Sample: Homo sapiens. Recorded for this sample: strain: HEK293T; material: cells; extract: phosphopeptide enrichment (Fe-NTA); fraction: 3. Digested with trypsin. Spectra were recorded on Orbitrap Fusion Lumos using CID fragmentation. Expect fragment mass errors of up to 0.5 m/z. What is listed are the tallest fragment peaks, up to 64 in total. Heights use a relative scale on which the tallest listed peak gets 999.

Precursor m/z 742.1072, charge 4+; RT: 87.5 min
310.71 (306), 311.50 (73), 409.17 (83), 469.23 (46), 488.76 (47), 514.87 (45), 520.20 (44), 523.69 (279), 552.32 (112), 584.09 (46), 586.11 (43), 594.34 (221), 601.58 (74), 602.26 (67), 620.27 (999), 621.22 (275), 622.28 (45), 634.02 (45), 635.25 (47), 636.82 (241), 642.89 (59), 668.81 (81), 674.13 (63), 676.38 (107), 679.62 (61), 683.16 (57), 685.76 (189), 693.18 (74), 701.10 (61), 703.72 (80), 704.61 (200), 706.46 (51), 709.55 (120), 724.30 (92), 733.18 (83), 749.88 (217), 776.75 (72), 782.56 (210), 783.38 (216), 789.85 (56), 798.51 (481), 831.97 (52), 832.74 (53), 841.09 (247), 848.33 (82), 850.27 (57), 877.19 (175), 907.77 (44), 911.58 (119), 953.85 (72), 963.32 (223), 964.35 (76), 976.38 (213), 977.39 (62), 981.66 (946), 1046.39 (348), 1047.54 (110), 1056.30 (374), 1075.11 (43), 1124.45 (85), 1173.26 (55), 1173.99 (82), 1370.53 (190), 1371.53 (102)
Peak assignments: 310.71 [y6++], 409.17 [y4-NH3], 469.23 [b2-H2O], 488.76 [y9++], 594.34 [y11++], 602.26 [y6-H2O], 620.27 [y6], 621.22 [y6 iso1], 642.89 [y12-H2O++], 685.76 [b9++ or b10-H3PO4++], 749.88 [y14++], 783.38 [b12-H3PO4++], 798.51 [y15++], 841.09 [b13-H3PO4++], 848.33 [y8], 850.27 [b5], 911.58 [y17++], 963.32 [b6], 964.35 [b6 iso1], 976.38 [y9], 977.39 [y9 iso1], 1046.39 [b7-H3PO4], 1047.54 [b7-H3PO4 iso1], 1075.11 [b17-H3PO4++], 1124.45 [b18-H3PO4++ or b17++], 1173.99 [b18++], 1370.53 [b9], 1371.53 [b9 iso1]
Possible sequences:
#1 [TMT6plex]-EQFDTLT[Phospho]PEPPVDPNQEVPPGPPR, 0.95
#2 [TMT6plex]-EQFDT[Phospho]LTPEPPVDPNQEVPPGPPR, 0.05
Monoisotopic mass: 2964.4109 Da | Share of listed intensity explained: 55% | Backbone bonds with an ion: 9 of 23 | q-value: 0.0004 | Source protein: La-related protein 1 (LARP1, Q6PKG0) | Species: Homo sapiens | Precursor neutral mass: 2964.400 Da | Residues whose order the peaks leave open: E1-T5, P8-E9, P11-D13, P14-N15, E17-V18, P19-R24